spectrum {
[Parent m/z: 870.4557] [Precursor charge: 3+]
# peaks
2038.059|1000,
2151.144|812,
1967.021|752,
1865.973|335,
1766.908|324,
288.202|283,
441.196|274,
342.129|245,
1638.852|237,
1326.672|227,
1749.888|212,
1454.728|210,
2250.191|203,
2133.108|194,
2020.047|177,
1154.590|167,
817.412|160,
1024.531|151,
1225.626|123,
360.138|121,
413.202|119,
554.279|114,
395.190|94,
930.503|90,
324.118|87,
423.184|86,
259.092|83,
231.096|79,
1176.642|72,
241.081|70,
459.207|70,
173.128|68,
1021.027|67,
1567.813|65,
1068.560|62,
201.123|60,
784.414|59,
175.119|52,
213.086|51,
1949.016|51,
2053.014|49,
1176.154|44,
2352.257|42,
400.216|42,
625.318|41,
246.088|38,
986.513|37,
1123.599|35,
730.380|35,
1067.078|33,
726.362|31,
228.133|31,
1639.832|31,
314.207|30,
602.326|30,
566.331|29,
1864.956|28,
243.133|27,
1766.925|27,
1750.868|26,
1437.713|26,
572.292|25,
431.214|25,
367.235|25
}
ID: EETVLATVQALQTASHLSQQADLR, probability 0.99
Molecular formula: C110H185N33O40
Mass error: -0.1 ppm
Explained intensity: 85%
Organism: Homo sapiens
Order not shown by the fragments: S15-H16, Q20-D22
Annotation:
int TV-CO 173.13
y1 175.12
int TV 201.12
int VQ 228.13
a2 231.10
b2-H2O 241.08
b2 259.09
y2 288.20
int TVL 314.21
b3-H2O 342.13
b3 360.14
int ATVQ 400.22
a4 431.21
b4-H2O 441.20
b4 459.21
b5-H2O 554.28
b5 572.29
y5 602.33
b6-H2O 625.32
b7-H2O 726.36
y6 730.38
y14++ 784.41
y7 817.41
y8 930.50
b10-H2O 1024.53
y20-H2O++ 1067.08
y10 1154.59
y11 1225.63
y12 1326.67
y13-NH3 1437.71
y13 1454.73
y14 1567.81
y15 1638.85
y16-NH3 1749.89
y16 1766.91
y17 1865.97
y18-H2O 1949.02
y18 1967.02
y19-H2O 2020.05
y19 2038.06
y20 2151.14
y21 2250.19

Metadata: Derived from Homo sapiens. Experimental condition: strain: HCT116; material: cells; treatment: doxorubicin and biotin; dose: doxorubicin 1 µM; biotin 50 µM; time: 24 h; medium: McCoy's 5A with dialyzed FBS; extract: streptavidin enrichment of biotinylated proteins. The protease here was trypsin. The measurements were made on Q Exactive. Processing: isotope clusters collapsed and converted to charge 1; other peaks left as measured.